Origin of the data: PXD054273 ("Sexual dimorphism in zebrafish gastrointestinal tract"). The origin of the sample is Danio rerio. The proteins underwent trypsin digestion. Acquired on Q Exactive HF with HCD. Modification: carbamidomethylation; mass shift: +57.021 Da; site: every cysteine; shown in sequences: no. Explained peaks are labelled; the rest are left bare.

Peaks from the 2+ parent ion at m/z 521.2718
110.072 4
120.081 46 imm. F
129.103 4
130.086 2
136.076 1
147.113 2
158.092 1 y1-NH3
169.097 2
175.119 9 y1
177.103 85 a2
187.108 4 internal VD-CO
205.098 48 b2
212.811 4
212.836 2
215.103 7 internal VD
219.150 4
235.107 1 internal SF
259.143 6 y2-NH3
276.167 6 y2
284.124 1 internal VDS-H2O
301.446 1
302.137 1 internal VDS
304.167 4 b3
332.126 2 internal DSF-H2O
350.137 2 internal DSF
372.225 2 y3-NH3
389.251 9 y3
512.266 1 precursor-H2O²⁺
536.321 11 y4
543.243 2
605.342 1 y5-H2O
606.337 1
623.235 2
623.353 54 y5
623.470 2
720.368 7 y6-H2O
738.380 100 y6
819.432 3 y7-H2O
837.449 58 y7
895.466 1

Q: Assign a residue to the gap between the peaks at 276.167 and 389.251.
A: The gap is 113.084, which matches leucine or isoleucine (L/I), residue mass 113.084.

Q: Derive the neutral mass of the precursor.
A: 1040.529 Da = 2 × (m/z − 1.00728).

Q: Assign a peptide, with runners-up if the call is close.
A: {"GFVDSFLTR": "99%"}

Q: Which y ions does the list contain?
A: y1, y2, y3, y4, y5, y6 and y7.

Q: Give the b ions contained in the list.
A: b2 and b3.